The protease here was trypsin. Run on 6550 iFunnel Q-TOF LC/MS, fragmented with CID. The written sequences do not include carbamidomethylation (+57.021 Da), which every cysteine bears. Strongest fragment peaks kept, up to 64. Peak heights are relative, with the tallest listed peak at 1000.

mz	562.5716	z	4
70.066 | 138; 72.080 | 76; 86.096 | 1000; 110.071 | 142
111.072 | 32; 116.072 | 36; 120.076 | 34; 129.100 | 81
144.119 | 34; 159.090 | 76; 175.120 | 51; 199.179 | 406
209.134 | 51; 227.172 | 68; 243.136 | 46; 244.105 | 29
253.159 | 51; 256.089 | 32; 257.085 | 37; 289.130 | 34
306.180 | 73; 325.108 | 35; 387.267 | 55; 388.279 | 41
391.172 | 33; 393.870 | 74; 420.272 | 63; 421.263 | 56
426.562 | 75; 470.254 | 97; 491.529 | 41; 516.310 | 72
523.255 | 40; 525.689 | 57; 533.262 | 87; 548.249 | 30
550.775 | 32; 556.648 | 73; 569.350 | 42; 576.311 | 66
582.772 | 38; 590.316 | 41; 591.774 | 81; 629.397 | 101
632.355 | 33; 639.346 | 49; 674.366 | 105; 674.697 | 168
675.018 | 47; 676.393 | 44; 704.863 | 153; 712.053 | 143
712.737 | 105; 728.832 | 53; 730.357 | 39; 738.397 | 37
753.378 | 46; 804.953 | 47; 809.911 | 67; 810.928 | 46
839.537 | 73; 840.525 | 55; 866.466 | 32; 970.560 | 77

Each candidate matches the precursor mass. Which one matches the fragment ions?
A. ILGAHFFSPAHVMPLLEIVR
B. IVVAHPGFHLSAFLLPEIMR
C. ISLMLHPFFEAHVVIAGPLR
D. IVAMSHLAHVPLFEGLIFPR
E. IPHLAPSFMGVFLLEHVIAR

ILGAHFFSPAHVMPLLEIVR, choice A. Number of matched b and y ions: 16 for A, 2 for B, 3 for C, 3 for D and 2 for E.

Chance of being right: 90%
Peaks accounted for: {"imm(L/I)": 86.096, "a2": 199.179, "y18^3 M+1": 674.697, "b13^2": 704.863, "y19^3": 712.053, "imm(H)": 110.071, "imm(P)": 70.066, "y18^3": 674.366, "y5": 629.397, "y8": 970.560, "imm(V)": 72.080, "b12^3": 426.562, "y7": 839.537, "y4": 516.310, "b2": 227.172, "y7^2": 420.272, "y3": 387.267, "y1": 175.120, "b12^2": 639.346, "y14^2": 804.953, "b14^2": 753.378, "b16^2": 866.466}